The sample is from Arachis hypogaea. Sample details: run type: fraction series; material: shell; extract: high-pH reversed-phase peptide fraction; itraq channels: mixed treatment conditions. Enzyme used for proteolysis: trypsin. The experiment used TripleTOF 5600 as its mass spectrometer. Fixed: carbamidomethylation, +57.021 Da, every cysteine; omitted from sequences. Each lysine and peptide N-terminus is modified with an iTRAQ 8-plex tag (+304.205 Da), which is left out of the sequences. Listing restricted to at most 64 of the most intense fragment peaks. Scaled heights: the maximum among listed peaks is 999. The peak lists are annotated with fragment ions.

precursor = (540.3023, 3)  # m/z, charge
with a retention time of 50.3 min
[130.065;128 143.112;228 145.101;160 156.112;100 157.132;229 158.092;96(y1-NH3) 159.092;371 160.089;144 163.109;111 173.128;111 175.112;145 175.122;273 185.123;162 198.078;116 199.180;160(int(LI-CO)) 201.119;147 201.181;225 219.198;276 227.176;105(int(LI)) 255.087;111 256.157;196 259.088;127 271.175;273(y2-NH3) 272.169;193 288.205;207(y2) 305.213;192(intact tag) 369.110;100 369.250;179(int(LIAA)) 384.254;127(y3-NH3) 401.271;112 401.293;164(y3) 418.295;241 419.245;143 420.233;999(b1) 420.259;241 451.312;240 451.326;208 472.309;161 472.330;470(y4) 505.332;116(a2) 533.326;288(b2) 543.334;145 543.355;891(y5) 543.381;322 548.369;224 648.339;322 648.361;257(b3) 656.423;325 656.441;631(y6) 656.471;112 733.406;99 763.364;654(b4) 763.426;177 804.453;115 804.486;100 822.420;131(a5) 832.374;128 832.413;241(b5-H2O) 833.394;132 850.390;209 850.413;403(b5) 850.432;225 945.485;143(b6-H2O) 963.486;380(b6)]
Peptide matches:
1) DIDDSLIAAIIR | 99%
PTMs: only the fixed ones; Chemical formula: C64[13C]7H123N18[15N]O23; Theoretical neutral mass: 1617.9244 Da; Mass error: -24.3 ppm; Share of listed intensity explained: 48%; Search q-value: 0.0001